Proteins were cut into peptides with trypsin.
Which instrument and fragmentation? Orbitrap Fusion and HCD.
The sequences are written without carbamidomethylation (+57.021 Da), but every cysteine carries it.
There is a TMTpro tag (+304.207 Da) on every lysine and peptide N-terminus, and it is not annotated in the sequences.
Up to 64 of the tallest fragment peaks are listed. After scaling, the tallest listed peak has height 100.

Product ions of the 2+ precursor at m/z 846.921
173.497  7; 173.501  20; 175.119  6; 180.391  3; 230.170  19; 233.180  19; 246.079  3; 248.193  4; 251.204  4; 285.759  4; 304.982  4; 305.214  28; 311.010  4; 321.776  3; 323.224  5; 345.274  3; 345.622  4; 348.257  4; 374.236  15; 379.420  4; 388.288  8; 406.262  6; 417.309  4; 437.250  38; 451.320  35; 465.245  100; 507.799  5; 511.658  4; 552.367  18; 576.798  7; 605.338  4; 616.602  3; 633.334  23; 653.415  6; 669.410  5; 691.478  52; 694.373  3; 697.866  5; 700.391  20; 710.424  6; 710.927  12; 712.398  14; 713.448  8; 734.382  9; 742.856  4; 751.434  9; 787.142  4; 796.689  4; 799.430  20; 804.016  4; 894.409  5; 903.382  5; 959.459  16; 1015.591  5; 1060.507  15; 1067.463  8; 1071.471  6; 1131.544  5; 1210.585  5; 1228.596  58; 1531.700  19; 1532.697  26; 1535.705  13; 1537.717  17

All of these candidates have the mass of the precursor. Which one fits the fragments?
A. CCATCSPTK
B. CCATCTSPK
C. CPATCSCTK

(C)
b and y ions matched in the spectrum: 4 for A, 3 for B and 12 for C.

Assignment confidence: 99%
Peaks accounted for: 305.214 [whole tag]; 437.250 [a1+]; 451.320 [y1+]; 465.245 [b1+]; 552.367 [y2+]; 605.338 [a3+]; 633.334 [b3+]; 712.398 [y3+]; 734.382 [b4+]; 799.430 [y4+]; 894.409 [b5+]; 959.459 [y5+]; 1060.507 [y6+]; 1131.544 [y7+]; 1210.585 [y8-H2O+]; 1228.596 [y8+]